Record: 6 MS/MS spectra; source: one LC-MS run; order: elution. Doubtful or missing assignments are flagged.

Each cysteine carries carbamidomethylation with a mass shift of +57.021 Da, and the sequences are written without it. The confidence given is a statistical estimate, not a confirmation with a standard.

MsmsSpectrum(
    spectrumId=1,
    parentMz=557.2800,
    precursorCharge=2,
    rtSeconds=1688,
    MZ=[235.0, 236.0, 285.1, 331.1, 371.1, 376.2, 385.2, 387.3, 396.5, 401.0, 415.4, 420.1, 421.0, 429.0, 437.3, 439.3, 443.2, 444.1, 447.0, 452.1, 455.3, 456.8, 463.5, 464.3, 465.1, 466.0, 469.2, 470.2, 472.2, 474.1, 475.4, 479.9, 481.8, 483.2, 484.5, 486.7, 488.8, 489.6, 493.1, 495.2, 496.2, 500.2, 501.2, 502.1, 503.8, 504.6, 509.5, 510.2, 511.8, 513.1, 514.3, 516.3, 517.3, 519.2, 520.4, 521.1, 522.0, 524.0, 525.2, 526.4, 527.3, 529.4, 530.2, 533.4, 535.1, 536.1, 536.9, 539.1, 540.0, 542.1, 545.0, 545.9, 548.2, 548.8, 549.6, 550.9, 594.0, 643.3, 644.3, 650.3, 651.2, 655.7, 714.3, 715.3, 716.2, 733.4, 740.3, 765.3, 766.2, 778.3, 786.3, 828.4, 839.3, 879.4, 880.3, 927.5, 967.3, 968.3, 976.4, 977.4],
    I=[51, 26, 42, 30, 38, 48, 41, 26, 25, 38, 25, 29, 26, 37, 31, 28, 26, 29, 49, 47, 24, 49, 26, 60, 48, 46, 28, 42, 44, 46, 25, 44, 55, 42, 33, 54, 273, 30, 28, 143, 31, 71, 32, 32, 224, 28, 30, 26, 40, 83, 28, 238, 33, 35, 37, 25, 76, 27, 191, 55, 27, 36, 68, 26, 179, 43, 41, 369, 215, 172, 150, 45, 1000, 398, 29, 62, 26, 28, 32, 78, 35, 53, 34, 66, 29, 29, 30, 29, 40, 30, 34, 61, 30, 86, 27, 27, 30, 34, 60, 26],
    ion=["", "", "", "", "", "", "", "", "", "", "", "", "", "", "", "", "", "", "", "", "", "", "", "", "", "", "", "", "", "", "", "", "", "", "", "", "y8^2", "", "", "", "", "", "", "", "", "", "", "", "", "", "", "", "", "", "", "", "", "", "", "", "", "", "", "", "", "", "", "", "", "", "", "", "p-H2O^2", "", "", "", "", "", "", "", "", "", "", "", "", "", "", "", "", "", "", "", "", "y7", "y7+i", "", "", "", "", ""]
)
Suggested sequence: HPLVMGNW(+31.99)K, fair; alternatively HPLVM(+31.99)GNWK, speculative
The doubt is over which residue is modified.

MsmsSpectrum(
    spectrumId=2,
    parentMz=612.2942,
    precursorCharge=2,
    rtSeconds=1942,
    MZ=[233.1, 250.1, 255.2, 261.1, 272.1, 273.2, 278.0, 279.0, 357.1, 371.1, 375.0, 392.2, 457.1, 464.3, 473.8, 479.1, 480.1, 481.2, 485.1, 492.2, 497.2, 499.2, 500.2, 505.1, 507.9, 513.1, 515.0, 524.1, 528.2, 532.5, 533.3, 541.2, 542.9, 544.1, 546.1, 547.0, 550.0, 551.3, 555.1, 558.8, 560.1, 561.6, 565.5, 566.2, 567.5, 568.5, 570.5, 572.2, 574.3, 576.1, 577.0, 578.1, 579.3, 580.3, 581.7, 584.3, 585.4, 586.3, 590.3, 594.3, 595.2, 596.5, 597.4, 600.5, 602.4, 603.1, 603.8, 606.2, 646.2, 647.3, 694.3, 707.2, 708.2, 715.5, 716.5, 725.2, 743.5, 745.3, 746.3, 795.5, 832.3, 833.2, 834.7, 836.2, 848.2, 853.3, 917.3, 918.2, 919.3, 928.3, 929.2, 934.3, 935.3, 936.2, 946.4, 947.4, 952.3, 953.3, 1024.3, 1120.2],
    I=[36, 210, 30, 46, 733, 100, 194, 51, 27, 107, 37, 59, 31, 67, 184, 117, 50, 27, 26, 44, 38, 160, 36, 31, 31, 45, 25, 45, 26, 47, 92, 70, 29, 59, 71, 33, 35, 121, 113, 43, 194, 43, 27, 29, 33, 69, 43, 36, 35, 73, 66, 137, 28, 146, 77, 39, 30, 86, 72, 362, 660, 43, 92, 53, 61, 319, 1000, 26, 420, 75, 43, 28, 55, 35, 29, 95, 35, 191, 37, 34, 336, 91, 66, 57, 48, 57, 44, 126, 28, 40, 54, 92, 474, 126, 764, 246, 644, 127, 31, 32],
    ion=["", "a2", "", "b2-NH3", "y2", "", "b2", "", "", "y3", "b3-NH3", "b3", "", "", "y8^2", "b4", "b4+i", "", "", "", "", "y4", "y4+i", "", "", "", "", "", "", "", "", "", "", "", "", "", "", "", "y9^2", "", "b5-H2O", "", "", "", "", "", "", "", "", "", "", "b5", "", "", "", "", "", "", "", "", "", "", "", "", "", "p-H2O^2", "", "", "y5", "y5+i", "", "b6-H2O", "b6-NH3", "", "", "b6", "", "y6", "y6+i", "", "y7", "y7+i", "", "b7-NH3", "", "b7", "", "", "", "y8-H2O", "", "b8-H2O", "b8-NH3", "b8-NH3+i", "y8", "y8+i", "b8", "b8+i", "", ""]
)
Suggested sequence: NYNSVM(+15.99)QVPR, firm
Modified residues: oxidation on M6 | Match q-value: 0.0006

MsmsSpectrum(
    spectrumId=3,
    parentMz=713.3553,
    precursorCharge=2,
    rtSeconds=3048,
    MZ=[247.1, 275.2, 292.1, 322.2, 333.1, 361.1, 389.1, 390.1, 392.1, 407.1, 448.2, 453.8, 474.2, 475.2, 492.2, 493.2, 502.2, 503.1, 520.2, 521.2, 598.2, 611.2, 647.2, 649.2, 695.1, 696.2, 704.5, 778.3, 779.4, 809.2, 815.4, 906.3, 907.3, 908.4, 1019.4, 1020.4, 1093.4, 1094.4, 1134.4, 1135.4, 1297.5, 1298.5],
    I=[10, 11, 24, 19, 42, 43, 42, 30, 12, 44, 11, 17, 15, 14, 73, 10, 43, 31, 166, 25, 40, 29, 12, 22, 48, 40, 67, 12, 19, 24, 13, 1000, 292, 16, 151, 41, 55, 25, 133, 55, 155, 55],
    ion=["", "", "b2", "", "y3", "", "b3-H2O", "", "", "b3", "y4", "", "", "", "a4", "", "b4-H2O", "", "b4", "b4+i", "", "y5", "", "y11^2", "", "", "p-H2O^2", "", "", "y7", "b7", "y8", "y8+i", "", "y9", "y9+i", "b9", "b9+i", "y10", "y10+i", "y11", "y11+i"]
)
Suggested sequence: KYDIPVVM(+31.99)DSAR, good
Modified residues: dioxidation on M8 | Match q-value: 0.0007

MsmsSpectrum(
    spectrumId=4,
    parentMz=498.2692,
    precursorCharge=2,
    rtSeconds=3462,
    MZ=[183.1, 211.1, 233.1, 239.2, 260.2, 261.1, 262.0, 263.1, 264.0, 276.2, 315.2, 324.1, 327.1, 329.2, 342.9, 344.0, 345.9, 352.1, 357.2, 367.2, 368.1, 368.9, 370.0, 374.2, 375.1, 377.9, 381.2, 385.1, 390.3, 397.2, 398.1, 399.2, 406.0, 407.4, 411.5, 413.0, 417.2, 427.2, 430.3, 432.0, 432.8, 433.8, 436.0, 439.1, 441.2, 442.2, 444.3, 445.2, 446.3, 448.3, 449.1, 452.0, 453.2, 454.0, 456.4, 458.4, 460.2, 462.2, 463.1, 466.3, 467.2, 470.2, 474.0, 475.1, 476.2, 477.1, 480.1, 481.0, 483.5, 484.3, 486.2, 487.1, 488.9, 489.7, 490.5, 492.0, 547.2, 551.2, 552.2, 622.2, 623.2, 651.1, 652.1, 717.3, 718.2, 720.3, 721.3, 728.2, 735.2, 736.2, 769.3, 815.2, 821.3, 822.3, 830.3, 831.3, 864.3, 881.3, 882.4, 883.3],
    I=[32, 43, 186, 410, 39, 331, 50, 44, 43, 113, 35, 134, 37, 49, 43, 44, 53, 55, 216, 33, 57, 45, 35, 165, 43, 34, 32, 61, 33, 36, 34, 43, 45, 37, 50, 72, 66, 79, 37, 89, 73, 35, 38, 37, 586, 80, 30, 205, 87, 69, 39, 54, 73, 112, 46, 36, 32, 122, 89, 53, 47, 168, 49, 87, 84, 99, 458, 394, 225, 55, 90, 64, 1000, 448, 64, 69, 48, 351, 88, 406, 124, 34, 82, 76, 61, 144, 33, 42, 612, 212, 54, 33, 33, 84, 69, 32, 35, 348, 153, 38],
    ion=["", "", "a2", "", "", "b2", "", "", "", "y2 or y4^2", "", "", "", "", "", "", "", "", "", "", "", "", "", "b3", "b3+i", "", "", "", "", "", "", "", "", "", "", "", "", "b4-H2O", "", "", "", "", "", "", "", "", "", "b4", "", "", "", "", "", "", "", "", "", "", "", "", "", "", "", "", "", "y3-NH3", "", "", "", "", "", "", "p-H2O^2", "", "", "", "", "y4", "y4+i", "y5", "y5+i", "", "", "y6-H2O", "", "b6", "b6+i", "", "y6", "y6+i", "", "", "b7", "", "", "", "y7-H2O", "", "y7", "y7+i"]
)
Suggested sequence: LFIAGW(+31.99)TR, good
Modified residues: dioxidation on W6 | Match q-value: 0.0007

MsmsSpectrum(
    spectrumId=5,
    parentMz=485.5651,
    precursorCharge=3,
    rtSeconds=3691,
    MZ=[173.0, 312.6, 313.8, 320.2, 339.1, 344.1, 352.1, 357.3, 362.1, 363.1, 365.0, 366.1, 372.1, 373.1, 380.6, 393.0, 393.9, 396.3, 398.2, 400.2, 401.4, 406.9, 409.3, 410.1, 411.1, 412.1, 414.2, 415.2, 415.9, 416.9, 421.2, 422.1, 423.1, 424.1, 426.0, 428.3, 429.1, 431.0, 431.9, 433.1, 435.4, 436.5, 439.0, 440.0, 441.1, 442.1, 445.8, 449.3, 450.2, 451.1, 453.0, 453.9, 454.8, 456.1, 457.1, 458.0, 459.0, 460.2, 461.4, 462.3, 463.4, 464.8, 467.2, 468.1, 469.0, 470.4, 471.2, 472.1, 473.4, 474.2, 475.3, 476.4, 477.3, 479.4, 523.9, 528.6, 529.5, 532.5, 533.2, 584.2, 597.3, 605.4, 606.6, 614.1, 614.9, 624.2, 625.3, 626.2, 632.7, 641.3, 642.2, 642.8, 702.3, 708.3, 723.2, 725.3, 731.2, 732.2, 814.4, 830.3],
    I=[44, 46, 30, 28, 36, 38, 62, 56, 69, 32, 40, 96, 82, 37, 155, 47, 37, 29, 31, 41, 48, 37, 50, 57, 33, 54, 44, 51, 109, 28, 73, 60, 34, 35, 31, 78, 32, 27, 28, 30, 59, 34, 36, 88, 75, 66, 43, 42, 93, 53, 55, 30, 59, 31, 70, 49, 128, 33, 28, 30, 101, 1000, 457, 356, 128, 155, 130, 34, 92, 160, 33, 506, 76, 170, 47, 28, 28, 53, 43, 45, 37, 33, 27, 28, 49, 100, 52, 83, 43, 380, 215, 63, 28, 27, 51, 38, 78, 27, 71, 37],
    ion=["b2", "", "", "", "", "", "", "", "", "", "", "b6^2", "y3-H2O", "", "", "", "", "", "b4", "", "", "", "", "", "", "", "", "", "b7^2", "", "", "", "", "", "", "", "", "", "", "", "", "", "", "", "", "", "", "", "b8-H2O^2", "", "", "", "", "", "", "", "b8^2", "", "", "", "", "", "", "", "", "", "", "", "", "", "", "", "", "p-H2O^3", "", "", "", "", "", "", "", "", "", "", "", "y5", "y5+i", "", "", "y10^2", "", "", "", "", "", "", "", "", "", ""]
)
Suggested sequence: ATPQWFVSM(+15.99)DQK at M+1, speculative

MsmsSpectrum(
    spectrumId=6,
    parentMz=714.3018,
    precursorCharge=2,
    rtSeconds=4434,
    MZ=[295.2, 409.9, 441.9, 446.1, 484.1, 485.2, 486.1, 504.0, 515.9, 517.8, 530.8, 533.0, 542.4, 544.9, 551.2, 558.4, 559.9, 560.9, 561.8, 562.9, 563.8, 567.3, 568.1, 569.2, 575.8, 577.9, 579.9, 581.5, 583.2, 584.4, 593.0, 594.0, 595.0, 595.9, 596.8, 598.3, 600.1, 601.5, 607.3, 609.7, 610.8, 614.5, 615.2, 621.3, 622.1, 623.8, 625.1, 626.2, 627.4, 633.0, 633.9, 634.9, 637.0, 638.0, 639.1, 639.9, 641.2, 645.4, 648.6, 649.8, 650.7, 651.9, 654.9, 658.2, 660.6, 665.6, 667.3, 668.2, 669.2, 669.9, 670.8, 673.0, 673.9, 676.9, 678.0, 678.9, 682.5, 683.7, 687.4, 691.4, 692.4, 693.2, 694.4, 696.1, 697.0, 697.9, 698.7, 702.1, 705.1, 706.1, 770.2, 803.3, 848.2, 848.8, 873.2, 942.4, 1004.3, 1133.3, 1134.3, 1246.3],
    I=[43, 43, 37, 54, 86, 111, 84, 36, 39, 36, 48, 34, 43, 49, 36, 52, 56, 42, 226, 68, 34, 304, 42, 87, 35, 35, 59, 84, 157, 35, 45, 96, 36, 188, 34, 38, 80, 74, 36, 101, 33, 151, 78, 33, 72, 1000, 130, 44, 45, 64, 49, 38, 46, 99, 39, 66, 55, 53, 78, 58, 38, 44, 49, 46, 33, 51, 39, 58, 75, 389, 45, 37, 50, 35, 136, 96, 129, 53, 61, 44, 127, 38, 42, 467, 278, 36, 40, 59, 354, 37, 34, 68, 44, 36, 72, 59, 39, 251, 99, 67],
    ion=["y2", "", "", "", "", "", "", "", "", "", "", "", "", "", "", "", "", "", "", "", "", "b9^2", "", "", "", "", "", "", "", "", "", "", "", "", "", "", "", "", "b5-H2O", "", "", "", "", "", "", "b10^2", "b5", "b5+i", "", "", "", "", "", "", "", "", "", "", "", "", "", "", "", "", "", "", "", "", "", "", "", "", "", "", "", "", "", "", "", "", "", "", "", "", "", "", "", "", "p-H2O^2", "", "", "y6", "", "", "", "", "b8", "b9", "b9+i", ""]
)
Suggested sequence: HNPEFTM(+15.99)MELY, good; alternatively HNPEFTMM(+15.99)ELY, speculative
The doubt is over which residue is modified.
Modified residues: oxidation on M7 | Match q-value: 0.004

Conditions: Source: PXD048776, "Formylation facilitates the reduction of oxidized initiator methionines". Biological source: Escherichia coli. Conditions of this sample: method: C18 nanoLC, Orbitrap Fusion Lumos, positive mode, DDA CID. The protease here was trypsin. Spectra were acquired by CID fragmentation. Fragments were measured at unit resolution, so match them within 0.5 m/z.